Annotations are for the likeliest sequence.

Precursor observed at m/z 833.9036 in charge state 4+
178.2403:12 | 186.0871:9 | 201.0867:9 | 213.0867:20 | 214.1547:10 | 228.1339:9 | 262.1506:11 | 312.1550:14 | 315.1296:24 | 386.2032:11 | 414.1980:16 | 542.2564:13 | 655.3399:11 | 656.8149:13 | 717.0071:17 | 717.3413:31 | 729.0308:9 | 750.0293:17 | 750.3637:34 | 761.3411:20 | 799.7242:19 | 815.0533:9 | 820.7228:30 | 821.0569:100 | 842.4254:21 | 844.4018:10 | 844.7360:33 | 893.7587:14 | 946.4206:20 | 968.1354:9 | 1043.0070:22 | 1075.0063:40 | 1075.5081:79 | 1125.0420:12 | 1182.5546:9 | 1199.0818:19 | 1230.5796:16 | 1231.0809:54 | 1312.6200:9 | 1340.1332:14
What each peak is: b3 (186.0871), y2 (262.1506), PDV internal (312.1550), b4 (315.1296), a5 (386.2032), b5 (414.1980), b6 (542.2564), b7 (655.3399), y12++ (656.8149), y19+++ (717.0071), y19+++ 13C (717.3413), y20+++ (750.0293), y20+++ 13C (750.3637), y7 (761.3411), y22+++ (820.7228), y23+++ (844.4018), y9 (946.4206), y19-CH4SO++ (1043.0070), y19++ (1075.0063), y19++ 13C (1075.5081), y22++ (1230.5796), y12 (1312.6200)
Suggested sequence: GGAEVQIFAPDVPQM[Oxidation]HVIDHTKGQPSEGESR (strong, 90%)
Elemental formula: C142H222N42O49S
Calculated monoisotopic mass: 3331.5892 Da
Error: -1.2 ppm
Intensity explained: 55%
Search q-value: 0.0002
Neutral mass: 3331.585 Da

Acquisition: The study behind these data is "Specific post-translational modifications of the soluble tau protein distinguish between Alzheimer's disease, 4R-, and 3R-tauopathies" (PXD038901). Origin (species): Homo sapiens. Experimental condition: material: post mortem brain cortex. Enzyme used for proteolysis: trypsin. Precursors were fragmented using HCD; instrument: Orbitrap Fusion Lumos.